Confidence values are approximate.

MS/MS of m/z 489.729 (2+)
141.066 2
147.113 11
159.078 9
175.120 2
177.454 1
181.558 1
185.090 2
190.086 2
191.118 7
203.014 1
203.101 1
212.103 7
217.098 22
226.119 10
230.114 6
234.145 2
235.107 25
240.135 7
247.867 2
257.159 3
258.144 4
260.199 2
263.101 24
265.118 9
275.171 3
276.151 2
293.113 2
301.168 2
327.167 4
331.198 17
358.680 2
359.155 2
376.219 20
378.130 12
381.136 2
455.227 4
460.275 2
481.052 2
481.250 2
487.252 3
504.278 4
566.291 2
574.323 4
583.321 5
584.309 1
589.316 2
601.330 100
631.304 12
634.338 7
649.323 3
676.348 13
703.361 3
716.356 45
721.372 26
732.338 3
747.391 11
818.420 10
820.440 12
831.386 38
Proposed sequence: FDDPQTQK
Probability: 0.99
PTMs: none
Monoisotopic mass: 977.4454 Da
Bond coverage: 7 of 7
Neutral mass: 977.443 Da
Residues the ladder does not order: none
Assignments: y1 at 147.11, y2 at 275.17, y3 at 376.22, y4 at 504.28, y5 at 601.33, y5^2 at 301.17, y6 at 716.36, y6^2 at 358.68, y7 at 831.39, b2 at 263.10, b3 at 378.13, y2-H2O at 257.16, y2-NH3 at 258.14, y4-NH3 at 487.25, y5-H2O at 583.32, y5-NH3 at 584.31, a2 at 235.11, int(QT-H2O) at 212.10, int(PQ) at 226.12, int(QT) at 230.11, int(PQT) at 327.17, int(PQTQ) at 455.23

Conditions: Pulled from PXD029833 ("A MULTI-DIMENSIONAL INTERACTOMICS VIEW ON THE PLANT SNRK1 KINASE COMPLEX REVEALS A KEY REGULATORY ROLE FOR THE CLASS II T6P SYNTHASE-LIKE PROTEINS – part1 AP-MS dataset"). Material from Arabidopsis thaliana was analysed. For digestion, trypsin was used.